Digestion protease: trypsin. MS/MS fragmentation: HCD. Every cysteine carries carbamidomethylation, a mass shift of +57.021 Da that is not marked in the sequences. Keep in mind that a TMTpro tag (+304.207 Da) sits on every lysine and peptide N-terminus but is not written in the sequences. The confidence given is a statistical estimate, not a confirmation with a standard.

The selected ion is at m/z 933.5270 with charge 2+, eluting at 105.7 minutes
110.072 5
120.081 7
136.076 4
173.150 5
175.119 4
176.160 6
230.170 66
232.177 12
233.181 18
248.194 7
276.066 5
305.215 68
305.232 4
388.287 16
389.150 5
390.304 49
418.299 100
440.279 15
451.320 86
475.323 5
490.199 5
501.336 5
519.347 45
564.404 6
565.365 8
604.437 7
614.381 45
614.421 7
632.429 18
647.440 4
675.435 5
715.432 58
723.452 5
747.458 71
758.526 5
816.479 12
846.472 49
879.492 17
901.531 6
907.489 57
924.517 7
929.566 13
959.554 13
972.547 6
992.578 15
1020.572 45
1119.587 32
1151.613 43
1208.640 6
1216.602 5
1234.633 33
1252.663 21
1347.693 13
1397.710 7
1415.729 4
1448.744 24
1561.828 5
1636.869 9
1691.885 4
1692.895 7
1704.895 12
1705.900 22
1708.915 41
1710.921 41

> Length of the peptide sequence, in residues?
Number of residues: 10.

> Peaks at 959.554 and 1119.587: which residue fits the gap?
Delta = 160.033; match: cysteine (C) with carbamidomethylation (residue mass 160.031).

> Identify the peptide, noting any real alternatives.
ITLDCIMTYK
Confidence: 99%

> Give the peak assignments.
ion	m/z
immonium Y	136.076
int DC	276.066
whole tag	305.215
int LDC	389.150
a1	390.304
b1	418.299
y1	451.320
int TLDC	490.199
b2-18	501.336
b2	519.347
a3	604.437
y2	614.381
b3-18	614.421
b3	632.429
y3	715.432
b4	747.458
y4	846.472
a5	879.492
b5	907.489
parent-18(2+)	924.517
y5	959.554
a6	992.578
b6	1020.572
y6	1119.587
b7	1151.613
y7-18	1216.602
b8	1252.663
y8	1347.693
b9-18	1397.710
b9	1415.729
y9	1448.744

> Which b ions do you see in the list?
b1, b2, b3, b4, b5, b6, b7, b8 and b9.

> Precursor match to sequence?
The theoretical m/z is 933.5217, which gives an error of +5.7 ppm.

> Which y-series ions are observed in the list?
y1, y2, y3, y4, y5, y6, y8 and y9.